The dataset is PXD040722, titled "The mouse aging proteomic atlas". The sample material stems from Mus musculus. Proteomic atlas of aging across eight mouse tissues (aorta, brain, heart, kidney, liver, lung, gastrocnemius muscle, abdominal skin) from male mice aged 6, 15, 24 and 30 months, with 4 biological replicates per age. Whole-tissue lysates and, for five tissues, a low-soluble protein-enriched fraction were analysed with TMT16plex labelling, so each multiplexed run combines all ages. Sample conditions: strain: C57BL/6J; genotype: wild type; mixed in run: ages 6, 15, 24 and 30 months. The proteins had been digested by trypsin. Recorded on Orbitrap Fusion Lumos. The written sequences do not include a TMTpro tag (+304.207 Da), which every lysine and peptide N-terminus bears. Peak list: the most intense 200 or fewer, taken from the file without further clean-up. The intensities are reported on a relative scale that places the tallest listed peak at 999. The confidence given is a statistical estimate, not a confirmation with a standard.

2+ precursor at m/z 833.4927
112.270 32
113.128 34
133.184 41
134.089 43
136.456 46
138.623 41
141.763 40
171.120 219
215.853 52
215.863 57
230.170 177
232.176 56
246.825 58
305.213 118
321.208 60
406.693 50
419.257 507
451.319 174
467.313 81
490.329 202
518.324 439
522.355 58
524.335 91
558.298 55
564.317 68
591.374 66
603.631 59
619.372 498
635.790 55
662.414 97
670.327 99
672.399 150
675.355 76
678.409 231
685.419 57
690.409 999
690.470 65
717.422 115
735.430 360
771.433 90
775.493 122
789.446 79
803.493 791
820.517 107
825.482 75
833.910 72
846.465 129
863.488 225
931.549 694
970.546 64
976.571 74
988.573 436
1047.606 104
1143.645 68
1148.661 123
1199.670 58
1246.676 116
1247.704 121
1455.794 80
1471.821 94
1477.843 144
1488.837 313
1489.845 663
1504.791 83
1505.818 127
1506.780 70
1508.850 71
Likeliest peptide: NVTAIQGP(ox)GGK
Probability: 60%
Fragment annotation: 305.213 intact tag, 419.257 b(1), 451.319 y(1), 490.329 a(2), 518.324 b(2), 591.374 a(3), 619.372 b(3), 662.414 a(4), 672.399 b(4)-H2O, 678.409 y(4), 690.409 b(4), 735.430 y(5), 775.493 a(5), 803.493 b(5), 846.465 y(6)-NH3, 863.488 y(6), 931.549 b(6), 976.571 y(7), 988.573 b(7), 1047.606 y(8), 1148.661 y(9)